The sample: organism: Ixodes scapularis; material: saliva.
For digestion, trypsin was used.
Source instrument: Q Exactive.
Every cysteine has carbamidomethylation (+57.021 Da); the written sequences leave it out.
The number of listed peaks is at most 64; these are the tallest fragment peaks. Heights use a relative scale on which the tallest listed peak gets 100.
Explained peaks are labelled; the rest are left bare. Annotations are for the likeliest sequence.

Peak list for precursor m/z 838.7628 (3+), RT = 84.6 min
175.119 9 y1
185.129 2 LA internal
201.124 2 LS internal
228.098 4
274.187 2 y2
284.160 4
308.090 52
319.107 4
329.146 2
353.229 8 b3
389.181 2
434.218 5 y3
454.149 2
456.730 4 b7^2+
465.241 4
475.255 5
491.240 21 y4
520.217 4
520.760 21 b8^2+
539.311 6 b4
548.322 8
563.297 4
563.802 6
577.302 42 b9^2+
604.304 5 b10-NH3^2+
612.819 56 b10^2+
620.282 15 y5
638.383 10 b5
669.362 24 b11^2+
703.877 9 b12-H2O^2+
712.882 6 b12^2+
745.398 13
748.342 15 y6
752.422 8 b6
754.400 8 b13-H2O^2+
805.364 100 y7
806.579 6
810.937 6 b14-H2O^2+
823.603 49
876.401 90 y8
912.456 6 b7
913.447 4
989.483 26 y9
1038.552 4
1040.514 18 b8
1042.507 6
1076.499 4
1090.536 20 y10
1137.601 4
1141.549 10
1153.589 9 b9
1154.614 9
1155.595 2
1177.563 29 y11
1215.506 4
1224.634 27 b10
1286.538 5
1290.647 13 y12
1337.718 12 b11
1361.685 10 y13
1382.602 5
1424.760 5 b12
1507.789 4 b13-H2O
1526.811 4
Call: RPVWVNCQLALSTLAGQEGCVR
Match probability: 99%
Other candidates: none close
Calculated mass: 2513.2631 Da
Mass error: +1.4 ppm
Matched intensity: 74%
Bonds covered: 19 of 21
Neutral mass: 2513.267 Da
Order not fixed by the main ion series: R1-V3